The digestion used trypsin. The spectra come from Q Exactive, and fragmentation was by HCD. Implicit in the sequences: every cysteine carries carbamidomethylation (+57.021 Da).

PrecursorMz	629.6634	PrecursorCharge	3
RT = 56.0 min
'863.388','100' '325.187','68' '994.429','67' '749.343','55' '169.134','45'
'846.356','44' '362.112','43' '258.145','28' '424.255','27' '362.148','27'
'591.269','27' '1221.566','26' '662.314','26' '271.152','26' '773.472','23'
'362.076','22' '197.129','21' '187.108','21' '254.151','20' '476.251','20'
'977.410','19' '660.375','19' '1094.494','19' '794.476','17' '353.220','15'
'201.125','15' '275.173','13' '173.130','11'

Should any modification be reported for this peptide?
Modifications to report: none.

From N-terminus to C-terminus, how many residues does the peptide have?
Number of residues: 20.

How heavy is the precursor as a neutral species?
1885.968 Da, calculated as (m/z − 1.00728) × 3.

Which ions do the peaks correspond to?
275.17 = y3+ +GAK, 476.25 = y5+ +NS, 591.27 = y6+ +D, 662.31 = y7+ +A, 749.34 = y8+ +S, 863.39 = y9+ +N, 994.43 = y10+ +M, 1221.57 = y13+ +GAV, 187.11 = b2+ +VS, 794.48 = b9+, 201.13 = y2-NH3+, 258.15 = y3-NH3+, 846.36 = y9-NH3+, 977.41 = y10-NH3+, 169.13 = internal-PV-CO, 197.13 = internal-PV, 254.15 = internal-PVG, 325.19 = internal-PVGA, 424.26 = internal-PVGAV

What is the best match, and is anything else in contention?
- VSLGLPVGAVMNSADNSGAK	almost certain

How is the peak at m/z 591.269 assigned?
What appears at m/z 591.269 is y6+, namely the last 6 residues (DNSGAK), charge 1+.

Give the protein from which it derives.
Large ribosomal subunit protein uL14 (rpl23, Q54G86), residues 13 to 32.

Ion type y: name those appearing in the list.
y3, y5, y6, y7, y8, y9, y10 and y13.

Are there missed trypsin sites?
None.